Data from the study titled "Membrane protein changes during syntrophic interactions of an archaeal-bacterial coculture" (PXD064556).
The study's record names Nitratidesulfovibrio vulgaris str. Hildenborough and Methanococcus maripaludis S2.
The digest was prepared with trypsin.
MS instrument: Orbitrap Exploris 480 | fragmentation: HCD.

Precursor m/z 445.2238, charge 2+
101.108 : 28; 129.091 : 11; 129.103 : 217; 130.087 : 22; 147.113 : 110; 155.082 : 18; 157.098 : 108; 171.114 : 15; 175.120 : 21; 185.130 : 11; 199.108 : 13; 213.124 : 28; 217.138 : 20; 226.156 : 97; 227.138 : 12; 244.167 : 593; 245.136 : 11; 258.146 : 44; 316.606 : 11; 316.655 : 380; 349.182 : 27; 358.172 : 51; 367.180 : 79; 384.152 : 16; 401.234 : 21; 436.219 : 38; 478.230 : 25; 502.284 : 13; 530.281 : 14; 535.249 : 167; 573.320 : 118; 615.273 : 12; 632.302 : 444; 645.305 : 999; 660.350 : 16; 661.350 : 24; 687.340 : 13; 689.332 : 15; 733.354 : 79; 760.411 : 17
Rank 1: GVTPGESSR (confidence 99%)
Modified residues: none
Molecular formula: C35H60N12O15
Theoretical neutral mass: 888.4301 Da
Protein match: Porin (DVU_0273, Q72FE1)
Protein positions: 276-284
Protein's organism: Nitratidesulfovibrio vulgaris
Observed mass: 888.433 Da
Peaks accounted for: {"y6+": 632.302, "y6++": 316.655, "a2+": 129.103, "y5+": 535.249, "b2+": 157.098, "y7+": 733.354, "y7++": 367.180, "y7-H2O++": 358.172, "b3+": 258.146, "p-H2O++": 436.219, "y3+": 349.182, "y4+": 478.230, "y1+": 175.120, "internal PG": 155.082, "internal TP-CO": 171.114, "internal TP": 199.108, "y6-NH3+": 615.273}